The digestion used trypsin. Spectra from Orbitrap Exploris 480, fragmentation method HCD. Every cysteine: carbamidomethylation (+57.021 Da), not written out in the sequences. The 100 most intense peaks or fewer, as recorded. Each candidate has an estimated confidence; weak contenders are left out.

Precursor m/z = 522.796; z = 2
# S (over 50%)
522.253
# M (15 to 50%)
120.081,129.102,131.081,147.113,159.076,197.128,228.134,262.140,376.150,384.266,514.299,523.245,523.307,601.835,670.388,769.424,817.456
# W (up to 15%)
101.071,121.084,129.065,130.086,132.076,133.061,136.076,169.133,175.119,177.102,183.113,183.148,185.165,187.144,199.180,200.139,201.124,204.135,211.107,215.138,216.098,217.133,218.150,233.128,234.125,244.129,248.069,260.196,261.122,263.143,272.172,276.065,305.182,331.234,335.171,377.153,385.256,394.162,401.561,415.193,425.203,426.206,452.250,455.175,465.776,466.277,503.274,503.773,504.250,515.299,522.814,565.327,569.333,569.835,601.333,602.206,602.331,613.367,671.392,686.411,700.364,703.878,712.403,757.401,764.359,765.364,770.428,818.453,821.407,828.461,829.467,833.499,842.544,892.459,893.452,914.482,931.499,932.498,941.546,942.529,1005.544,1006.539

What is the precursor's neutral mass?
Evaluating 2 × (m/z − 1.00728) gives 1043.577 Da.

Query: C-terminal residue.
That is arginine (R).

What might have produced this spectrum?
1) LNFGVELPR, highly likely
2) LNFGVEIPR, less likely
I/L variants: identical fragment masses.

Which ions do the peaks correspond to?
Imm-F at 120.081, Imm-F 13C at 121.084, y1 at 175.119, a2 at 200.139, b2-NH3 at 211.107, b2 at 228.134, y2 at 272.172, y3 at 385.256, b4-NH3 at 415.193, y4 at 514.299, y4 13C at 515.299, y5 at 613.367, y6 at 670.388, y6 13C at 671.392, y7 at 817.456, y7 13C at 818.453, y8 at 931.499, y8 13C at 932.498
Likely interfering peptide: SAGFPVIKDLM(ox)VDR (3+), giving b2 at 159.076, b3 at 216.098, y6 at 764.359, y7 at 892.459, y8 at 1005.544